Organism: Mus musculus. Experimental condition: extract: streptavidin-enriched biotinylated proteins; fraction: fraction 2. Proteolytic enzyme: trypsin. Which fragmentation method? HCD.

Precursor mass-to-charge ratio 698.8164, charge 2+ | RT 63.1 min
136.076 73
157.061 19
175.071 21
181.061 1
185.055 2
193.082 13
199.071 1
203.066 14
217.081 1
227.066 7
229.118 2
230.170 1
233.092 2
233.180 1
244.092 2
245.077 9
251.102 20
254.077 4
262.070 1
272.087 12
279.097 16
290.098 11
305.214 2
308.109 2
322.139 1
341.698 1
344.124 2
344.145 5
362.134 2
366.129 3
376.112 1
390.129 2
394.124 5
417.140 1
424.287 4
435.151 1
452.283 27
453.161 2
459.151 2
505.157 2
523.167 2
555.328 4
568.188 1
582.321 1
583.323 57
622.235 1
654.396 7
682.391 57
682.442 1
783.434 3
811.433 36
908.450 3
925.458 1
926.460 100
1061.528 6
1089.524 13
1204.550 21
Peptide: (+304.21)-FMVEDYDSS (secure)
Modifications: a TMTpro tag on the N-terminus; Formula: C55[13C]7H90N10[15N]2O22S; Cleavages seen: 7 of 8; From protein: 1-phosphatidylinositol 4,5-bisphosphate phosphodiesterase delta-1 (Plcd1, Q8R3B1); Protein's organism: Mus musculus; Measured neutral mass: 1395.618 Da; Specificity: one end was not made by the enzyme
Peak annotations:
136.076 73 immonium Y
157.061 19 unassigned
175.071 21 y2-H2O
181.061 1 unassigned
185.055 2 internal DS-H2O
193.082 13 y2
199.071 1 unassigned
203.066 14 internal DS
217.081 1 internal ED-CO
227.066 7 internal ED-H2O
229.118 2 internal VE
230.170 1 unassigned
233.092 2 unassigned
233.180 1 unassigned
244.092 2 unassigned
245.077 9 internal ED
251.102 20 internal DY-CO
254.077 4 unassigned
262.070 1 unassigned
272.087 12 unassigned
279.097 16 internal DY
290.098 11 y3-H2O
305.214 2 whole tag
308.109 2 y3
322.139 1 unassigned
341.698 1 unassigned
344.124 2 unassigned
344.145 5 internal VED
362.134 2 unassigned
366.129 3 internal YDS
376.112 1 unassigned
390.129 2 unassigned
394.124 5 internal DYD
417.140 1 unassigned
424.287 4 a1
435.151 1 unassigned
452.283 27 b1
453.161 2 y4-H2O
459.151 2 unassigned
505.157 2 unassigned
523.167 2 internal EDYD
555.328 4 a2
568.188 1 y5-H2O
582.321 1 unassigned
583.323 57 b2
622.235 1 unassigned
654.396 7 a3
682.391 57 b3
682.442 1 unassigned
783.434 3 a4
811.433 36 b4
908.450 3 b5-H2O
925.458 1 unassigned
926.460 100 b5
1061.528 6 a6
1089.524 13 b6
1204.550 21 b7